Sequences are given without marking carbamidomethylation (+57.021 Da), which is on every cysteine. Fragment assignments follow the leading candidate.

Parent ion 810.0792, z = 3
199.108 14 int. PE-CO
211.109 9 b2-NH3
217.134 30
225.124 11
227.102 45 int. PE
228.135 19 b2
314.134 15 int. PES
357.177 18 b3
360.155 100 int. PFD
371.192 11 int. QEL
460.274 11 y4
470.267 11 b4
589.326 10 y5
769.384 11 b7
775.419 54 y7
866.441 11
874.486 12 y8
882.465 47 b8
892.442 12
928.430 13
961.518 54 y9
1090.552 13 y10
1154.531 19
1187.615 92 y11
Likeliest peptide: VQELQGNLPFDPESVSVEEALK
Certainty: 99%
Calculated mass: 2427.2169 Da; Matched intensity: 85%; Bond coverage: 12 of 21; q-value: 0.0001; Protein match: Elongator complex protein 1 (Elp1, Q7TT37); Residues: 859-880; Stretches of unproven order: V1-Q2, Q5-N7, P9-D11, S16-V17, E19-K22

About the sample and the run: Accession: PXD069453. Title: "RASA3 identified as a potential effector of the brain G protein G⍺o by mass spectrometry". Sample species: Mus musculus. Sample conditions: material: whole brain lysate immunoprecipitate; treatment: anti-Gαo IP, GTPγS; dose: 100 µM nucleotide; extract: gel plug in-gel tryptic digest. The protease used was trypsin. These spectra were measured on Q Exactive Plus.